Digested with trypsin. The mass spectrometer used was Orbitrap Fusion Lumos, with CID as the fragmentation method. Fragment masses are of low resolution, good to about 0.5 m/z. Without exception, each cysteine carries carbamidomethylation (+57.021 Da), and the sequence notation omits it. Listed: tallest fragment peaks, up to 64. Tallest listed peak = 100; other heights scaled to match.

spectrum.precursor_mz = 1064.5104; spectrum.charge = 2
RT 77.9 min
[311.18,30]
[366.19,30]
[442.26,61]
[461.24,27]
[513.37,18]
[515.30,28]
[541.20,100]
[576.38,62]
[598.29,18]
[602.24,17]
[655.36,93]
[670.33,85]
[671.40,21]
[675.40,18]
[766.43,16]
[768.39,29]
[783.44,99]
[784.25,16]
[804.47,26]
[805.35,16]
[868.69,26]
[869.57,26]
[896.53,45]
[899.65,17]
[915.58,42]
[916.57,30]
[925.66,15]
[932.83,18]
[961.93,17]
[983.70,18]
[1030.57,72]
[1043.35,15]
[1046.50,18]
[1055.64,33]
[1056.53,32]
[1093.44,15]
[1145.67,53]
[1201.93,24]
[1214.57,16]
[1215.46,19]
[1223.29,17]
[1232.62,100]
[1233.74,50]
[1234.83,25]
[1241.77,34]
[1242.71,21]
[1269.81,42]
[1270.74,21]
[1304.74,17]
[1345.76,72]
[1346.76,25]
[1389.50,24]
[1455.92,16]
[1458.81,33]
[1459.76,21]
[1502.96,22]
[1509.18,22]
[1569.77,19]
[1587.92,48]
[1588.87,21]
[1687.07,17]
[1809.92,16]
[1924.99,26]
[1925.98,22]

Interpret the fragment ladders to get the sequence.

Since the precursor at m/z 1064.5104 has charge 2+, its neutral mass is 2127.006 Da.

y ions read from the C-terminal end; the starting point is water plus a proton (19.018):
y? 461.24: +442.22 = a gap, left open
y? 598.29: +137.05 = H
y? 655.36: +57.07 = G
y? 768.39: +113.03 = L/I
y? 915.58: +147.19 = F
y? 1030.57: +114.99 = D
y? 1145.67: +115.10 = D
y? 1232.62: +86.95 = S
y? 1345.76: +113.14 = L/I
y? 1458.81: +113.05 = L/I
y? 1587.92: +129.11 = E
y? 1687.07: +99.15 = V
The gap from the last y ion to the whole peptide (MH+) is 440.94, which corresponds to a gap, left open

b series (read from the N-terminus; start 1.007, a proton):
b? 311.18: +310.17 = tentatively F + Y, or M(+15.99) + Y, order unknown
b? 442.26: +131.08 = M
b? 541.20: +98.94 = V
b? 670.33: +129.13 = E
b? 783.44: +113.11 = L/I
b? 896.53: +113.09 = L/I
b? 983.70: +87.17 = S
b? 1809.92: +826.22 = a gap, left open
b? 1924.99: +115.07 = D
Gap between the last b ion and the whole peptide (MH+, less water): 185.01 = tentatively A + N, or G + K/Q, order unknown

Given the precursor mass, the b ion at 1809.92 and the y ion at 461.24 break bonds that are 142.14 apart: possibly A + A

From these steps alone: [310.17]MVELLSDDFLGH[142.14]D[185.01]. L stands for leucine or isoleucine, which have the same mass.

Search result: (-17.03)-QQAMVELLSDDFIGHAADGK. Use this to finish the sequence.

- (-17.03)-QQA: calculated 310.128, observed 310.17
- AA: calculated 142.074, observed 142.14
- GK: calculated 185.116, observed 185.01
The peptide's calculated mass is 2126.994 Da.

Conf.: confident
What each peak is:
m/z 311.18: b3
m/z 442.26: b4
m/z 461.24: y5
m/z 513.37: a5
m/z 541.20: b5
m/z 598.29: y6
m/z 655.36: y7
m/z 670.33: b6
m/z 671.40: b6 13C
m/z 766.43: b7-NH3
m/z 768.39: y8
m/z 783.44: b7
m/z 784.25: b7 13C
m/z 896.53: b8
m/z 915.58: y9
m/z 916.57: y9 13C
m/z 983.70: b9
m/z 1030.57: y10
m/z 1055.64: prec-H2O^2
m/z 1145.67: y11
m/z 1214.57: y12-H2O
m/z 1232.62: y12
m/z 1233.74: y12 13C
m/z 1345.76: y13
m/z 1346.76: y13 13C
m/z 1458.81: y14
m/z 1459.76: y14 13C
m/z 1569.77: y15-H2O
m/z 1587.92: y15
m/z 1588.87: y15 13C
m/z 1687.07: y16
m/z 1809.92: b17
m/z 1924.99: b18
m/z 1925.98: b18 13C